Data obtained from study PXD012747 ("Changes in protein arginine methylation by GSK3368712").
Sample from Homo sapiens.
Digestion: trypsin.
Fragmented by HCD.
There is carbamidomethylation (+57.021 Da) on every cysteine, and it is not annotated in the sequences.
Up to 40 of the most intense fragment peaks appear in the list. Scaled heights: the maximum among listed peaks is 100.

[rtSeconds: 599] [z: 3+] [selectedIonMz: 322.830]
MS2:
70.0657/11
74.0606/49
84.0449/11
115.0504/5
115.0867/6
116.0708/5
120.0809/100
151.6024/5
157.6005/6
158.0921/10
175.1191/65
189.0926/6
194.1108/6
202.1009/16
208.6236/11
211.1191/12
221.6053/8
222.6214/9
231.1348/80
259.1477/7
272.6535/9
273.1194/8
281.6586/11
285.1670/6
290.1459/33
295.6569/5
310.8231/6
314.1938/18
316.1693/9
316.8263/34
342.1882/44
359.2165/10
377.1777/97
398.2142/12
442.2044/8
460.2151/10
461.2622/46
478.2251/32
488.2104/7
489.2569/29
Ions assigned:
175.1191  y1
290.1459  y2
377.1777  y3
189.0926  y3(2+)
478.2251  y4
285.1670  b3
342.1882  b4
489.2569  b5
295.6569  b6(2+)
158.0921  y1-NH3
273.1194  y2-NH3
460.2151  y4-H2O
211.1191  b2-NH3
314.1938  a4
461.2622  a5
316.8263  p-H2O(3+)
115.0504  int. GG
74.0606  imm T
120.0809  imm F
Top hit: GR[Methyl]GGFTSDR [firm, 99%]
Share of listed intensity explained: 71% | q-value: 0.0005 | From protein: CCHC-type zinc finger nucleic acid binding protein (CNBP, P62633) | Taxon: Homo sapiens